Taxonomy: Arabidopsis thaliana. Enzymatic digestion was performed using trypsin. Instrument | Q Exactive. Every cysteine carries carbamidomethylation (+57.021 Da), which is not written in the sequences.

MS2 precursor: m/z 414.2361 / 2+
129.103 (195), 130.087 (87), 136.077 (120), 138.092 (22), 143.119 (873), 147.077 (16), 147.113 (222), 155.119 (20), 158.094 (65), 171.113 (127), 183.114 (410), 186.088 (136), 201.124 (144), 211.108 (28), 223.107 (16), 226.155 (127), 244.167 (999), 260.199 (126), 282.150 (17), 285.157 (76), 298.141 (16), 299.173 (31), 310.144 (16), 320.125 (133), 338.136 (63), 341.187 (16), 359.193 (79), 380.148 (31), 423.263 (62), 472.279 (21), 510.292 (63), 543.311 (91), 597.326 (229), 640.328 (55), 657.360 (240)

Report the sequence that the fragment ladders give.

From precursor m/z 414.2361 and charge 2+, the neutral mass comes to 826.458 Da.

y ions in order from the C-terminus, measured from water plus a proton (19.018):
y1 147.113: +128.095 = K
y2 244.167: +97.054 = P
y3 359.193: +115.026 = D
y4 472.279: +113.086 = L/I
y5 543.311: +71.032 = A
y6 657.360: +114.049 = N
MH+ - last y ion: 170.10 = maybe A + V, or G + L/I; order not shown

b ions, from the N-terminus, starting at a proton (1.007):
b2 171.113: +170.106 = maybe A + V, or G + L/I; order not shown
b3 285.157: +114.044 = N

That gives (170.106 Da)NALDPK; these steps do not settle the rest. L is written for L/I.

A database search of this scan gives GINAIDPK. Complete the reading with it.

170.106 Da is GI, whose residues add up to 170.106.
Total: 826.455 Da calculated, 826.458 Da from the precursor.

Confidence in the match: 0.99
Ion assignments: 129.10 -> y1-H2O+, 130.09 -> y1-NH3+, 143.12 -> a2+, 147.11 -> y1+, 158.09 -> internal NA-CO, 171.11 -> b2+, 186.09 -> internal NA, 226.16 -> y2-H2O+, 244.17 -> y2+, 285.16 -> b3+, 299.17 -> internal INA, 341.19 -> y3-H2O+, 359.19 -> y3+, 472.28 -> y4+, 543.31 -> y5+, 640.33 -> y6-NH3+, 657.36 -> y6+